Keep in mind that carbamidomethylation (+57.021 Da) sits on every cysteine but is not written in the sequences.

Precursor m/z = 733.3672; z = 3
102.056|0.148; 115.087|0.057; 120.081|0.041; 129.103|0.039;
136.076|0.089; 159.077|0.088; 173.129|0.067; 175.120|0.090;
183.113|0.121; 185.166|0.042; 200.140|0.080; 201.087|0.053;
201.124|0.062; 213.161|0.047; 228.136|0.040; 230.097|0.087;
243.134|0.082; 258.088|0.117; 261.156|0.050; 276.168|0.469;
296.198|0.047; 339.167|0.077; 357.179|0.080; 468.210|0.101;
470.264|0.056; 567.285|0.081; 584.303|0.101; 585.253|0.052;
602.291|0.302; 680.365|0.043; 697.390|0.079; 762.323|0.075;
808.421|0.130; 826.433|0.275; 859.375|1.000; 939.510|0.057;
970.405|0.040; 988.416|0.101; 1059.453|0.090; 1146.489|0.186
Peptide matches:
  QVGAEVIELLSAEPCPNDTR, 99%
PTMs: only the fixed ones
Formula: C92H152N26O34S
Precursor error: +5.1 ppm
Bonds covered: 13 of 19
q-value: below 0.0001
Protein: TldD/PmbA family protein (FUT82_12645, A0A0B7GX77)
Neutral mass: 2197.080 Da
Annotation:
102.056|0.148 imm E; 115.087|0.057 unassigned; 120.081|0.041 unassigned; 129.103|0.039 unassigned;
136.076|0.089 unassigned; 159.077|0.088 internal SA; 173.129|0.067 internal LS-CO; 175.120|0.090 y1;
183.113|0.121 internal LS-H2O; 185.166|0.042 internal VI-CO; 200.140|0.080 a2; 201.087|0.053 internal AE;
201.124|0.062 internal LS; 213.161|0.047 internal VI; 228.136|0.040 b2; 230.097|0.087 unassigned;
243.134|0.082 internal IE; 258.088|0.117 unassigned; 261.156|0.050 unassigned; 276.168|0.469 y2;
296.198|0.047 unassigned; 339.167|0.077 b4-NH3; 357.179|0.080 internal VGAE; 468.210|0.101 b5-NH3;
470.264|0.056 unassigned; 567.285|0.081 b6-NH3; 584.303|0.101 b6; 585.253|0.052 unassigned;
602.291|0.302 y5; 680.365|0.043 b7-NH3; 697.390|0.079 b7; 762.323|0.075 y6;
808.421|0.130 b8-H2O; 826.433|0.275 b8; 859.375|1.000 y7; 939.510|0.057 b9;
970.405|0.040 y8-H2O; 988.416|0.101 y8; 1059.453|0.090 y9; 1146.489|0.186 y10

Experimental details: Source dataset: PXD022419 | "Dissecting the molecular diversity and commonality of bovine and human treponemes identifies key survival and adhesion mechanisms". Experimental condition: material: cell pellet. Protein cleavage by trypsin. Run on Q Exactive.